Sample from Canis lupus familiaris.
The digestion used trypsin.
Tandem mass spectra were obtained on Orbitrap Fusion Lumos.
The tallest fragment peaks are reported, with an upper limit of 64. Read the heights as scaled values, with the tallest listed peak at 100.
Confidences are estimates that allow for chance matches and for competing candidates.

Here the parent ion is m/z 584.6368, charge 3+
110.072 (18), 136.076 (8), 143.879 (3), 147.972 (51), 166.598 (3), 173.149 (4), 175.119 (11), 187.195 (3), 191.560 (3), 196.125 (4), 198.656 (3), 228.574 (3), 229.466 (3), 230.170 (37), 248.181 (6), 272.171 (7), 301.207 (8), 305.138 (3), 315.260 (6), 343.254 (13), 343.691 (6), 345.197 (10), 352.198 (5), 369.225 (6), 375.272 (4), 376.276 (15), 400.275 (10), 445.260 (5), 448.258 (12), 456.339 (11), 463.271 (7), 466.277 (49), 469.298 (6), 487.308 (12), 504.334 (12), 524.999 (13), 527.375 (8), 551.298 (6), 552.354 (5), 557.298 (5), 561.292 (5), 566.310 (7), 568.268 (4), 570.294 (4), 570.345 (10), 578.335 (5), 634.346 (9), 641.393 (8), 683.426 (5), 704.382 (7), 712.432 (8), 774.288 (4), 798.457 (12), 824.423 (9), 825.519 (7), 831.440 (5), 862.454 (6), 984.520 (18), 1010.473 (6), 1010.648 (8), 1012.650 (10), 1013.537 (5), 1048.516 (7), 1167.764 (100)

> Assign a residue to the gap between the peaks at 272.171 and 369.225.
It works out to 97.054, which fits proline (P) (residue mass 97.053).

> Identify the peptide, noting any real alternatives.
[TMT6plex]-AVSM[Oxidation]LDADHTPPPR, probability 0.99

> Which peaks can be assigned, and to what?
175.119 = y1, 272.171 = y2, 369.225 = y3, 466.277 = y4, 704.382 = y6, 301.207 = b1, 400.275 = b2, 487.308 = b3, 634.346 = b4, 862.454 = b6, 1048.516 = b8, 352.198 = y3-NH3, 343.691 = y6-H2O++, 469.298 = b3-H2O, 570.345 = b4-CH4SO, 683.426 = b5-CH4SO, 798.457 = b6-CH4SO, 984.520 = b8-CH4SO, 110.072 = Imm-H, 230.170 = cleaved tag

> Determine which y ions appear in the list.
y1, y2, y3, y4 and y6.

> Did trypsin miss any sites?
None present.

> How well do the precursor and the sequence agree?
Computed m/z 584.6364, giving +0.6 ppm error.

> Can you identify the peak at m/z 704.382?
m/z 704.382 is due to y6, that is, the last 6 residues (HTPPPR), charge 1+.